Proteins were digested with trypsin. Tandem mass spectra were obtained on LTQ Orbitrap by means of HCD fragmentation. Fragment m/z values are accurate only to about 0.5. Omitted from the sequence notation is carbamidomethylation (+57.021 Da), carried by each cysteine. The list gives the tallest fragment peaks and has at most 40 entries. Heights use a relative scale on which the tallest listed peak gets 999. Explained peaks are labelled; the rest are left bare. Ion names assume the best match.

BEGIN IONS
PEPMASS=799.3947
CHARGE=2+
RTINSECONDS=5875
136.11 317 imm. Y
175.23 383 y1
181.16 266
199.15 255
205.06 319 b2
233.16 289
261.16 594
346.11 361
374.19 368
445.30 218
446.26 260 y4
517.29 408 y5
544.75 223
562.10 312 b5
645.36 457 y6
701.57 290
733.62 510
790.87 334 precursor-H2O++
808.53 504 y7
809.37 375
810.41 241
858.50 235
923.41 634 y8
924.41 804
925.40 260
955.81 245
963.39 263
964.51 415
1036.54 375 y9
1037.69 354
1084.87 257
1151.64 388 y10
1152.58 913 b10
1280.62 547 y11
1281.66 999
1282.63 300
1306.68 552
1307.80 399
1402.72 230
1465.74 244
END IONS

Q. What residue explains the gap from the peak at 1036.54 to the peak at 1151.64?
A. The gap equals 115.10 and corresponds to aspartate (D), which has a residue mass of 115.03.

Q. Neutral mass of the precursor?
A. With 1.00728 as the proton mass, (m/z − 1.00728) × 2 = 1596.775 Da.

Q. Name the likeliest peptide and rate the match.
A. FGIEDLDYQASLAR (confidence 0.99)

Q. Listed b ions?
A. b2, b5 and b10.

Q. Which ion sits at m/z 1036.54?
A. m/z: 1036.54 | Ion: y9 | Description: the last 9 residues (LDYQASLAR), charge 1+

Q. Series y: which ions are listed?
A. y1, y4, y5, y6, y7, y8, y9, y10 and y11.

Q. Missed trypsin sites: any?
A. None.